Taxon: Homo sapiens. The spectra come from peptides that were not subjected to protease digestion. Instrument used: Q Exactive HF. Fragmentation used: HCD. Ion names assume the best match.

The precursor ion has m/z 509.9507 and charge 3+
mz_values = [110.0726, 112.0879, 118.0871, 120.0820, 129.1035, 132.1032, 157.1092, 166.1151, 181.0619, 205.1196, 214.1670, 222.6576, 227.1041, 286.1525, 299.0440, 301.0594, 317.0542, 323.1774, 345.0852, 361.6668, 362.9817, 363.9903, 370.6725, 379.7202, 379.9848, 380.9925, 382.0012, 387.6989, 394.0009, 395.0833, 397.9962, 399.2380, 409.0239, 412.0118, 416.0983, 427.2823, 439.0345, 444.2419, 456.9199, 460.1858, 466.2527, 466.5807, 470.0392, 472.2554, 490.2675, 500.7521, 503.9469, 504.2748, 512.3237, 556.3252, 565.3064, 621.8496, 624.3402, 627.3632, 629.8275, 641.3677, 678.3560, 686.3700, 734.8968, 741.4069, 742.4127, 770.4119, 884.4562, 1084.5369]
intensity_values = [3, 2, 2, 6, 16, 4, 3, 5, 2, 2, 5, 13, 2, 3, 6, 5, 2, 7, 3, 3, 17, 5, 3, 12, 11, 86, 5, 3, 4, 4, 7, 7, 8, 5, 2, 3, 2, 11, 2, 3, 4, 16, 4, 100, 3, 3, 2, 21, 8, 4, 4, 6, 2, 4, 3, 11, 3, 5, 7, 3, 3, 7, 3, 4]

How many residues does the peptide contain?
It contains 12 residues.

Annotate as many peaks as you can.
132.1032 y(1), 222.6576 y(3) 2+, 379.7202 y(6) 2+, 444.2419 y(7) 2+, 565.3064 y(9) 2+, 621.8496 y(10) 2+, 686.3700 y(11) 2+, 286.1525 b(2), 399.2380 b(3), 512.3237 b(4), 641.3677 b(5), 770.4119 b(6), 884.4562 b(7), 1084.5369 b(9), 427.2823 y(3)-NH3, 556.3252 y(4)-NH3, 627.3632 y(5)-NH3, 741.4069 y(6)-NH3, 624.3402 b(5)-NH3, 742.4127 a(6), 503.9469 parent-H2O 3+, 504.2748 parent-NH3 3+, 112.0879 immonium R-NH3

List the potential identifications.
REILEENAERRL (0.99)

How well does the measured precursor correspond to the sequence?
m/z (calc) = 509.9461; error = +9.0 ppm.

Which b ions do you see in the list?
b2, b3, b4, b5, b6, b7 and b9.